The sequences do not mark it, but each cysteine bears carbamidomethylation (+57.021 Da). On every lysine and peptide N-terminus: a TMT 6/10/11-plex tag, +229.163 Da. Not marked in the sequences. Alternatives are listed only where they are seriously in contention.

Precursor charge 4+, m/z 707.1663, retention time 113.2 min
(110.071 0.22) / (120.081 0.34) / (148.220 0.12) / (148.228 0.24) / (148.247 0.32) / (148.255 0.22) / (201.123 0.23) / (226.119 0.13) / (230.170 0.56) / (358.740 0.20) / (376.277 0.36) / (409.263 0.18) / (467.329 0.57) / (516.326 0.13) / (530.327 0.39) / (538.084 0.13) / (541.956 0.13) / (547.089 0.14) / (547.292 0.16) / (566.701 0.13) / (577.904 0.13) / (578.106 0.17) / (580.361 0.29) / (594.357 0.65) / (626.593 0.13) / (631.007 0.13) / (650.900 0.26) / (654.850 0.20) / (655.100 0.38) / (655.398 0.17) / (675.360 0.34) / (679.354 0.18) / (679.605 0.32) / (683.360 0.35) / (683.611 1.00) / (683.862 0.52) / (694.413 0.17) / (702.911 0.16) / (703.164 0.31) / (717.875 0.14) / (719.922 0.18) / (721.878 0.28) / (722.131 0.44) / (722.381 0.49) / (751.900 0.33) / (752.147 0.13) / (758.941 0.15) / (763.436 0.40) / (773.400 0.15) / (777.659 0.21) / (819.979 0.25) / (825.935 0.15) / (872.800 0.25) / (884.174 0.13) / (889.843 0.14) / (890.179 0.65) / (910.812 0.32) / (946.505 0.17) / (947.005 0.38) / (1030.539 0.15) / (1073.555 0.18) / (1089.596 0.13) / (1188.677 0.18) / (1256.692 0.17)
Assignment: KETLEQLSEFNDSLKK (99%)
Cleavages seen: 9 of 15
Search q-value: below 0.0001
Organism: Felis catus
Order not fixed by the main ion series: K1-E2, L4-E5, F10-D12, S13-K15
Peaks accounted for: 594.357 (b6²⁺) | 467.329 (y4²⁺) | 230.170 (tag ion) | 763.436 (y9²⁺) | 530.327 (b5²⁺) | 947.005 (b12²⁺) | 376.277 (y1) | 120.081 (imm. F) | 703.164 (parent-NH3⁴⁺+i) | 650.900 (b7²⁺) | 819.979 (y10²⁺) | 358.740 (b2²⁺) | 719.922 (y8²⁺) | 409.263 (b3²⁺) | 694.413 (b8²⁺) | 655.398 (y7²⁺) | 702.911 (parent-NH3⁴⁺) | 758.941 (b9²⁺) | 516.326 (y5-NH3²⁺)

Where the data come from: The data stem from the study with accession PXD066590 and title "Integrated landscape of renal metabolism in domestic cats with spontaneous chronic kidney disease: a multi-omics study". The sample comes from Felis catus. The sample: material: kidney medulla. The sample was digested using trypsin. Run on Orbitrap Fusion Lumos.